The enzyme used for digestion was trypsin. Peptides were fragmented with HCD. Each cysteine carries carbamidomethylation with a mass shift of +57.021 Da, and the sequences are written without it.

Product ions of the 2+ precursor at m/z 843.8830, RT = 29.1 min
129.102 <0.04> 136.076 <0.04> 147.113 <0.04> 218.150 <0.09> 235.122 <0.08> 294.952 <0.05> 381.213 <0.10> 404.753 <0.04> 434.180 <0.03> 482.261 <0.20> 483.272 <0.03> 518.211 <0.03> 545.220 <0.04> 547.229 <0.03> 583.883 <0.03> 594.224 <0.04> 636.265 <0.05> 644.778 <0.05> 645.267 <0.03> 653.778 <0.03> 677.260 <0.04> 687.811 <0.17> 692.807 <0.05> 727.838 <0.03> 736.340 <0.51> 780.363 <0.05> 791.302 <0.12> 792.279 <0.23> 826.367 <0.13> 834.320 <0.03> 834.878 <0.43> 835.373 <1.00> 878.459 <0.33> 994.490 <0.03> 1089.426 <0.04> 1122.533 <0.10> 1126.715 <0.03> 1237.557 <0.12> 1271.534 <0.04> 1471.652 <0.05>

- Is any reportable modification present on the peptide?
  Yes. Modification list: deamidation on Q9.

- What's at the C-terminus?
  Residue: lysine (K).

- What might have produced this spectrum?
  QSPHDEDPQ(+0.98)AVTYAK
Chance of being right: 0.99
Close rivals: none

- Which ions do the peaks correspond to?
  prec-NH3^2 835.373
y13^2 736.340
prec-H2O^2 834.878
y8 878.459
b7-NH3 792.279
y4 482.261
y12^2 687.811
b7-H2O 791.302
y11 1237.557
y3 381.213
y10 1122.533
y2 218.150
b12-H2O^2 644.778
y13 1471.652
immonium Y 136.076
y1-H2O 129.102
b6-NH3 677.260
y1 147.113
b12-NH3^2 645.267
b12^2 653.778
b5-H2O 547.229
b9^2 518.211

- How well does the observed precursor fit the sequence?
  That is an error of -1.1 ppm, since the calculated m/z is 843.8839.

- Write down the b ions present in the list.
  b9 and b12.

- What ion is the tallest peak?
  For m/z 835.373, the assignment is prec-NH3^2: the whole peptide after loss of ammonia.